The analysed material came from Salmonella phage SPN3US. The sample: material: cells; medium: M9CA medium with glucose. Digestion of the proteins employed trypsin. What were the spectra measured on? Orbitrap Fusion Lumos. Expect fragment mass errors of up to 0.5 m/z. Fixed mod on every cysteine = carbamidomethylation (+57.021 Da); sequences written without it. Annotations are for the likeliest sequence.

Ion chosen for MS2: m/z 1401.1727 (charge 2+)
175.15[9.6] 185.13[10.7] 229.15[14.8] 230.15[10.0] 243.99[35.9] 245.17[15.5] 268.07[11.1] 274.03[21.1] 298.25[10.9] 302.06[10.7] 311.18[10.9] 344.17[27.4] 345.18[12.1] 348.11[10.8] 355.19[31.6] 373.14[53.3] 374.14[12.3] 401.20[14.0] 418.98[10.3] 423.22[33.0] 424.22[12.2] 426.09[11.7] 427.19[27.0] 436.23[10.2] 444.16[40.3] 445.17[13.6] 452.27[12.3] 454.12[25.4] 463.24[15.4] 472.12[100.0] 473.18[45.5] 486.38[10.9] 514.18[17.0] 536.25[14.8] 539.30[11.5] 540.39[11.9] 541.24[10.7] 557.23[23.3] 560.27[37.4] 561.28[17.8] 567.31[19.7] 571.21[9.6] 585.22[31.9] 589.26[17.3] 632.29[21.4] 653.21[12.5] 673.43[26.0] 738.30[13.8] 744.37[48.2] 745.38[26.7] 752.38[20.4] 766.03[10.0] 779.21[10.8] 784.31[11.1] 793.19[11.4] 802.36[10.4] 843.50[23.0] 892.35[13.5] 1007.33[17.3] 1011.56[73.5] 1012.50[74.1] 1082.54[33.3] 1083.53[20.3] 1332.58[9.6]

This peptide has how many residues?
Number of residues: 27.

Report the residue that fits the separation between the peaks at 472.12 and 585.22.
Measured gap 113.10 versus residue mass 113.08: a match to leucine or isoleucine (L/I).

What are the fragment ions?
  560.27 y6
  673.43 y7 +L
  744.37 y8 +A
  843.50 y9 +V
  1011.56 y11 +PA
  1082.54 y12 +A
  1332.58 y14 +SY
  243.99 b3 +AGD
  373.14 b4 +E
  472.12 b5 +V
  585.22 b6 +I
  892.35 b8 +CF
  1007.33 b9 +D
  355.19 b4-H2O
  454.12 b5-H2O
  567.31 b6-H2O
  444.16 a5
  557.23 a6
  374.14 b4 13C
  561.28 y6 13C
  1083.53 y12 13C

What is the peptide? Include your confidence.
AGDEVICFDPSYDSYAPAVALSGGVLK, 99%

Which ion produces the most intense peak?
The peak at m/z 472.12 belongs to b5, i.e. the first 5 residues (AGDEV), charge 1+.

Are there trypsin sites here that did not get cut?
No site was missed.